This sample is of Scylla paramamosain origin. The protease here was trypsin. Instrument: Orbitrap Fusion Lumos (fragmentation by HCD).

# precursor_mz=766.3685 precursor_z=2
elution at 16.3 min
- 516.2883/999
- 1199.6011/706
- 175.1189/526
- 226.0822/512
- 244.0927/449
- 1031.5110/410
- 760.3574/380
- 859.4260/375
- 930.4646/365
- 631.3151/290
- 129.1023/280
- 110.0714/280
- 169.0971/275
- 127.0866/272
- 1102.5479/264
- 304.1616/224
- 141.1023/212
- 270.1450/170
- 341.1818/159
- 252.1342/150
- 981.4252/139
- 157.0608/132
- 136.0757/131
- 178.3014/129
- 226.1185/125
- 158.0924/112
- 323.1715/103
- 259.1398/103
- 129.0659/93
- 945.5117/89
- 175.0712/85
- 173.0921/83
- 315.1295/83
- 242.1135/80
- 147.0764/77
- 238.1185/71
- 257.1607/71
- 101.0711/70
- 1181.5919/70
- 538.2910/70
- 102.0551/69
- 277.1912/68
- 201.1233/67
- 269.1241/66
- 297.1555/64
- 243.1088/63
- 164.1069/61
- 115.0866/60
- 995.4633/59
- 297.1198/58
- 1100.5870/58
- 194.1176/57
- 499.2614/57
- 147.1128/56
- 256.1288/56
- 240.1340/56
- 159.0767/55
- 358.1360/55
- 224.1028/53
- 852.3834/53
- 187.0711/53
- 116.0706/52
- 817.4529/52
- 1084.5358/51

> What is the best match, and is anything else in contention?
SSSAPATAVEDGGQVR
Assignment confidence: 0.99
Alternatives: n/a

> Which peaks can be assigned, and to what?
- 101.0711: imm(Q)
- 102.0551: imm(E)
- 141.1023: internal AP-CO
- 147.0764: a2
- 157.0608: b2-H2O
- 158.0924: y1-NH3
- 159.0767: internal SA
- 169.0971: internal AP
- 173.0921: internal AT
- 175.0712: b2
- 175.1189: y1
- 238.1185: internal SAP-H2O
- 240.1340: internal APA
- 243.1088: internal GGQ
- 244.0927: b3-H2O
- 252.1342: internal PAT-H2O
- 256.1288: internal SAP
- 257.1607: y2-NH3
- 270.1450: internal PAT
- 315.1295: b4-H2O
- 341.1818: internal APAT
- 358.1360: internal DGGQ
- 499.2614: y5-NH3
- 516.2883: y5
- 631.3151: y6
- 760.3574: y7
- 859.4260: y8
- 930.4646: y9
- 1031.5110: y10
- 1084.5358: y11-H2O
- 1102.5479: y11
- 1181.5919: y12-H2O
- 1199.6011: y12

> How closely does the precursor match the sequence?
The error is -3.2 ppm relative to the theoretical m/z of 766.3710.

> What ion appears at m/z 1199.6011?
At m/z 1199.6011 the ion is y12, which denotes the last 12 residues (PATAVEDGGQVR), charge 1+.

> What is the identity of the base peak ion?
The ion y5 accounts for m/z 516.2883: the last 5 residues (GGQVR), charge 1+.

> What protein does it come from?
Uncharacterized protein (O3P69_004215, A0AAW0UFM1), residues 46 to 61.